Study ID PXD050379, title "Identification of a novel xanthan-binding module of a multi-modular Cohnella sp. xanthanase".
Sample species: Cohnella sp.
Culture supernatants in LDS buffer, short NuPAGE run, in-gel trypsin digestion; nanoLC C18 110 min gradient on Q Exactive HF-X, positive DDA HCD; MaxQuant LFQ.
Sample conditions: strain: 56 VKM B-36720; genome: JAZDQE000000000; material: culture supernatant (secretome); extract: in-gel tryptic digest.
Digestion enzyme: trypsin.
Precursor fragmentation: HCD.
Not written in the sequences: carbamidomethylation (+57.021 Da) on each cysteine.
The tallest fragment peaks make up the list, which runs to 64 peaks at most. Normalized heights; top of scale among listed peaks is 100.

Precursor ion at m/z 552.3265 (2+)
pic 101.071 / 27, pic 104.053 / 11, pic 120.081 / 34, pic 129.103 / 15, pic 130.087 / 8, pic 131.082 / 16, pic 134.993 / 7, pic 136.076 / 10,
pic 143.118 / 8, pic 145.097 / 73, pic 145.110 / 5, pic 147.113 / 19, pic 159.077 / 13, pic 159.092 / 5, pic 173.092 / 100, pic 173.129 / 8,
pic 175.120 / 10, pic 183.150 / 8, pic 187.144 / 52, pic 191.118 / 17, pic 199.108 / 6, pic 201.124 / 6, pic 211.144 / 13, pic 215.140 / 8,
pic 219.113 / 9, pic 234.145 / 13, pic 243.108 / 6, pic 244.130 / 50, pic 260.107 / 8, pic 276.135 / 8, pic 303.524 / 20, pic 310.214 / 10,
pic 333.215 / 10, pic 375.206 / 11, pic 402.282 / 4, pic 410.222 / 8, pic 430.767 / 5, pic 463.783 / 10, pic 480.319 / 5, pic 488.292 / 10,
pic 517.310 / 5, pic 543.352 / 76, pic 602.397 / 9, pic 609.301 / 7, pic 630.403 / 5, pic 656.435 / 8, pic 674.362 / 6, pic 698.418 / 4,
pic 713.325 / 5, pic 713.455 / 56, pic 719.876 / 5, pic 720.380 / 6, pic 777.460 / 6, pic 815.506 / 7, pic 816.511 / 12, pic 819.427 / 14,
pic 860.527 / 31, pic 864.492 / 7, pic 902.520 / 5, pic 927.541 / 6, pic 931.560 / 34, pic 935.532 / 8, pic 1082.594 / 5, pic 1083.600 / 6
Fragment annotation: 120.081 is Imm-F; 129.103 is y1-H2O+; 130.087 is y1-NH3+; 145.097 is a2+; 147.113 is y1+; 173.092 is b2+; 183.150 is internal IP-CO; 191.118 is internal AF-CO; 211.144 is internal IP; 219.113 is internal AF; 234.145 is y2+; 244.130 is b3+; 276.135 is internal AFG; 310.214 is internal PLV; 333.215 is y3+; 430.767 is y8++; 543.352 is y5+; 656.435 is y6+; 713.455 is y7+; 860.527 is y8+; 931.560 is y9+
Putative IDs:
1. TAAFGIPLVSK | very high, 99%
Modifications: none
Elemental formula: C52H86N12O14
Calculated mass: 1102.6386 Da
Precursor error: -0.2 ppm
Share of listed intensity explained: 60%
Cleavages seen: 8 of 10
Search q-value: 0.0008
Source protein: DEAD/DEAH box helicase (KB449_08100, A0ABT6TF54)
Position in protein: 53-63
Stretches of unproven order: T1-A2, P7-L8